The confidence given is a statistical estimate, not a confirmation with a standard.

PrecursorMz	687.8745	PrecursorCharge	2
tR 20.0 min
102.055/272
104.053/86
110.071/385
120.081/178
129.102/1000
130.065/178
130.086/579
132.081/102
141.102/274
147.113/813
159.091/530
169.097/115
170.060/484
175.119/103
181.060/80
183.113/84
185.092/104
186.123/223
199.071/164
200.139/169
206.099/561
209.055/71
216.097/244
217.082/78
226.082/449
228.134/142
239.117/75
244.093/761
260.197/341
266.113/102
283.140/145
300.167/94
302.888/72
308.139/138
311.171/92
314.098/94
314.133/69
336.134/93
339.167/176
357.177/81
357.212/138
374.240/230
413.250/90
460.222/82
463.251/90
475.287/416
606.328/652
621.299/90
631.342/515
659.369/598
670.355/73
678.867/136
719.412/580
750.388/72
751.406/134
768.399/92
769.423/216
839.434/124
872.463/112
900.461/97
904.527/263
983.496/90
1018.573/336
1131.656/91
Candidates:
- ENLNK(cam)LMTNLK [leaning]
Annotated peaks: 102.06 = a(1) | 104.05 = M immonium | 129.10 = y(1)-18 | 130.09 = y(1)-17 | 147.11 = y(1) | 200.14 = internal-NL-28 | 216.10 = a(2) | 226.08 = b(2)-18 | 228.13 = internal-NL | 244.09 = b(2) | 260.20 = y(2) | 300.17 = internal-NK(cam) | 339.17 = b(3)-18 | 357.18 = b(3) | 357.21 = y(3)-17 | 374.24 = y(3) | 413.25 = internal-LNK(cam) | 460.22 = internal-LMTN | 475.29 = y(4) | 606.33 = y(5) | 678.87 = parent-18^2 | 719.41 = y(6) | 751.41 = b(6)-18 | 769.42 = b(6) | 872.46 = a(7) | 900.46 = b(7) | 904.53 = y(7) | 983.50 = b(8)-18 | 1018.57 = y(8) | 1131.66 = y(9)

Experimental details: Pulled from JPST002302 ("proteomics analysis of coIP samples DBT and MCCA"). The sample was obtained from Mus musculus. Cleavage enzyme: trypsin. Instrument and fragmentation method: Q Exactive, HCD.